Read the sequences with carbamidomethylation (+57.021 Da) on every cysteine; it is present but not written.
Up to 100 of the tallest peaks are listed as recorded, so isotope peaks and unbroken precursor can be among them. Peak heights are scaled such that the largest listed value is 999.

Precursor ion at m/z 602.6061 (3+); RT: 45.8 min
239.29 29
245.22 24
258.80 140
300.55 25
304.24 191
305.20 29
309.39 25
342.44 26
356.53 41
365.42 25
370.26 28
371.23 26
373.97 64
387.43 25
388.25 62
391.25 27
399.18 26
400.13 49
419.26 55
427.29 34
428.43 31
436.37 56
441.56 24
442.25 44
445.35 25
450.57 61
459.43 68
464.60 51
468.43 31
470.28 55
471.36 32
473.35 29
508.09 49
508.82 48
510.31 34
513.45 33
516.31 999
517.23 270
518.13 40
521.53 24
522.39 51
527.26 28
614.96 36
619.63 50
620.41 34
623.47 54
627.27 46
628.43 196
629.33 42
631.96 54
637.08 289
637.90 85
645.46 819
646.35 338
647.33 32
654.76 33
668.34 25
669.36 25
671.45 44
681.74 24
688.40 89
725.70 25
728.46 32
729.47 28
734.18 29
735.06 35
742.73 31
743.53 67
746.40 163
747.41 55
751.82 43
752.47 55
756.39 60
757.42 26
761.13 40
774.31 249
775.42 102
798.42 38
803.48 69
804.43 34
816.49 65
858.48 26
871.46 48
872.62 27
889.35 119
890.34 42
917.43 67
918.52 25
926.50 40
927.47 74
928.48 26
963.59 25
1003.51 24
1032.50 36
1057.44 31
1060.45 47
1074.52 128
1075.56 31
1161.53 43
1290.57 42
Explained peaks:
258.80 → y4(2+)
304.24 → y2
370.26 → b3
419.26 → y3
516.31 → y4
517.23 → y4 M+1
628.43 → b5-NH3 or y5-NH3
637.08 → b11-H2O(2+)
645.46 → y5 or b5
746.40 → b6
747.41 → b6 M+1
774.31 → y6
775.42 → y6 M+1
803.48 → b7
804.43 → b7 M+1
889.35 → y7
890.34 → y7 M+1
917.43 → b8
918.52 → b8 M+1
1003.51 → y8
1032.50 → b9
1060.45 → y9
Possible sequences: {"VRNQFTGNDEEPDER": 0.99}
Modifications: none; Explained intensity: 54%; Measured neutral mass: 1804.796 Da; Order not fixed by the main ion series: V1-N3, Q4-T6, E14-R15

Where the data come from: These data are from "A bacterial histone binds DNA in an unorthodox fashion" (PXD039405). Digestion: trypsin. Peptides were fragmented with CID. The fragment scans are low resolution (about ±0.5 m/z).